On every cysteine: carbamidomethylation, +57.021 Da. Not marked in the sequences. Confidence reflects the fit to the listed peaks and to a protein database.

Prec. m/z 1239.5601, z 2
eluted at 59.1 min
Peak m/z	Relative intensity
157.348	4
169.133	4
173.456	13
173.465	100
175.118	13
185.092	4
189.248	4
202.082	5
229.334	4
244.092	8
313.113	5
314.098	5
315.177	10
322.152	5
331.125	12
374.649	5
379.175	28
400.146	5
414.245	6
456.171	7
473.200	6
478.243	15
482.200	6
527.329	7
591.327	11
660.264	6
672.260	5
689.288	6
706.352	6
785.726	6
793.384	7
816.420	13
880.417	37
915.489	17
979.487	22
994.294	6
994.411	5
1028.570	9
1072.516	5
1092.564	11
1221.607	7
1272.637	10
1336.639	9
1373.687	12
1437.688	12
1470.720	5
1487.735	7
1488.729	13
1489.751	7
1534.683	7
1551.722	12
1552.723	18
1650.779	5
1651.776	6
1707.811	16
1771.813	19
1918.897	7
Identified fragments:
175.118,y1 +R
322.152,y2 +M(+15.99)
379.175,y3 +G
478.243,y4 +V
591.327,y5 +I
706.352,y6 +D
793.384,y7 +S
880.417,y8 +S
979.487,y9 +V
1092.564,y10 +I
1221.607,y11 +E
1336.639,y12 +D
1437.688,y13 +T
1551.722,y14 +N
1771.813,y16 +GY
1918.897,y17 +F
473.200,b5
315.177,y3-64
414.245,y4-64
527.329,y5-64
816.420,y8-64
915.489,y9-64
1028.570,y10-64
1272.637,y12-64
1373.687,y13-64
1487.735,y14-64
1534.683,y14-17
1707.811,y16-64
456.171,b5-17
689.288,b7-18
313.113,int. SNE-18
331.125,int. SNE
482.200,int. FGYN
1552.723,y14 isotope
Assignment: AASNESFGYNTDEIVSSDIVGM(+15.99)R
Certainty: 99%
Competing matches: none found
Molecular formula: C103H160N28O41S | Calculated monoisotopic mass: 2477.1016 Da | Matched intensity: 63% | Neutral mass: 2477.106 Da | Residues whose order the peaks leave open: A1-E5, G8-Y9

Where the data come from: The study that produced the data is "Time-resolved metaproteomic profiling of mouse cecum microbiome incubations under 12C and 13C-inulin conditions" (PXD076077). Protein digestion was performed with trypsin. Data were collected with HCD fragmentation on Orbitrap Fusion.